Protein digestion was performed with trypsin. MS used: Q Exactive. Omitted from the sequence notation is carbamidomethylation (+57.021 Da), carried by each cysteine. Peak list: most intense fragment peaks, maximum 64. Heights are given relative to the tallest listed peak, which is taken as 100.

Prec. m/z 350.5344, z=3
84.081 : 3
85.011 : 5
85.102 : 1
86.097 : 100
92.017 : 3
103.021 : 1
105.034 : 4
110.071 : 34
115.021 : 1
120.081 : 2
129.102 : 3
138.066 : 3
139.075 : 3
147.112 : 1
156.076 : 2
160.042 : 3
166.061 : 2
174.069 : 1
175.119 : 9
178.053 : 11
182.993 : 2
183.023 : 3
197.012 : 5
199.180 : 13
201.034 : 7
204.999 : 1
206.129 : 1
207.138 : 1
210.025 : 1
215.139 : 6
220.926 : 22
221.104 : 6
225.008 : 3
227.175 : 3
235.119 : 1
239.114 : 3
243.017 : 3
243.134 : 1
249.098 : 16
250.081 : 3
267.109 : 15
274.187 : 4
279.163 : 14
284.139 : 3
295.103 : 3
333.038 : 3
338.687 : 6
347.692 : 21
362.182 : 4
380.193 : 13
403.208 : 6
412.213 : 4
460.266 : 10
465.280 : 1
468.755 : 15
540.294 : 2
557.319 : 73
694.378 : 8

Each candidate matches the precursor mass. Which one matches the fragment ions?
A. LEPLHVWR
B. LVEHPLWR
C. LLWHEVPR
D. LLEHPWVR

D, which is LLEHPWVR. The matched b and y ions number 4 for A, 2 for B, 4 for C and 10 for D.

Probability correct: 99%
Fragment assignments:
  86.097 Imm-L/I
  110.071 Imm-H
  175.119 y1
  199.180 a2
  215.139 int(LE-CO)
  227.175 b2
  235.119 int(HP)
  239.114 int(EH-CO)
  243.134 int(LE)
  249.098 int(EH-H2O)
  267.109 int(EH)
  274.187 y2
  279.163 y4^2
  284.139 int(PW)
  347.692 y5^2
  362.182 int(LEH-H2O)
  380.193 int(LEH)
  403.208 y6-H2O^2
  412.213 y6^2
  460.266 y3
  468.755 y7^2
  540.294 y4-NH3
  557.319 y4
  694.378 y5